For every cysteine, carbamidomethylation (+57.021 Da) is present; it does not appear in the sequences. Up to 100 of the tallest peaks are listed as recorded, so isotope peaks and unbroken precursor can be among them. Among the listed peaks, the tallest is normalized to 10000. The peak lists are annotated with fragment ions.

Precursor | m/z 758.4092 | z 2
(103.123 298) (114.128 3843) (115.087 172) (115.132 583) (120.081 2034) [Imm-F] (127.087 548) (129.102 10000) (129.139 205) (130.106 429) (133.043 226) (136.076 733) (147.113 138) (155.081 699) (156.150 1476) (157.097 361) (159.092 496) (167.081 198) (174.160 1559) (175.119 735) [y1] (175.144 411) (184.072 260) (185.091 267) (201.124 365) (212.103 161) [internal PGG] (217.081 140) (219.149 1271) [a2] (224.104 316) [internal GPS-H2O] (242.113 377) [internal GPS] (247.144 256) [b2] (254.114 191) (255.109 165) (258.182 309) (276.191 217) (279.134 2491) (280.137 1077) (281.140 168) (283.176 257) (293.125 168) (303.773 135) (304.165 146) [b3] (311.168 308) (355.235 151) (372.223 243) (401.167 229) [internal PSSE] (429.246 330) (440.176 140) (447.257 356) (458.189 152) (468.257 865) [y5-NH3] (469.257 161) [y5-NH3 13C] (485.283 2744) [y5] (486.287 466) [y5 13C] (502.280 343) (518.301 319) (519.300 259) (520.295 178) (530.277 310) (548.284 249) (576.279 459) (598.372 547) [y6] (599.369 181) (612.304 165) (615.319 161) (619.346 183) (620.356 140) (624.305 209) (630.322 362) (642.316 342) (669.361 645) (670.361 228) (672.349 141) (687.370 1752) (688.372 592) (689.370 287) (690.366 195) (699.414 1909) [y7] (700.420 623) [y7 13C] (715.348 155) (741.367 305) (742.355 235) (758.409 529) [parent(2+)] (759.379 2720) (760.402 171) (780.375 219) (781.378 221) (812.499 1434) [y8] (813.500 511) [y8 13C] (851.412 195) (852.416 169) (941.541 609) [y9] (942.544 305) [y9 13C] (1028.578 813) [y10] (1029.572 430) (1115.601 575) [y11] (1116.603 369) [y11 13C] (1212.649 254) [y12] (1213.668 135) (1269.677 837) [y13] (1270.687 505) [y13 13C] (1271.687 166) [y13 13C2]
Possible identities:
1. FVGPSSEITIPGGVR - 0.99
Modifications: none | Calculated mass: 1514.8093 Da | Matched intensity: 32% | Backbone bonds with an ion: 10 of 14 | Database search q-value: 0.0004 | Neutral mass: 1514.804 Da | Residues whose order the peaks leave open: F1-V2, P11-V14

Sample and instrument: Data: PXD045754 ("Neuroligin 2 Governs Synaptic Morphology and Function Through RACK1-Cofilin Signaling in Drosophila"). Sample from Drosophila melanogaster. Sample conditions: extract: affinity pull-down. Enzymatic digestion was performed using trypsin. MS/MS on Q Exactive, fragmentation by HCD.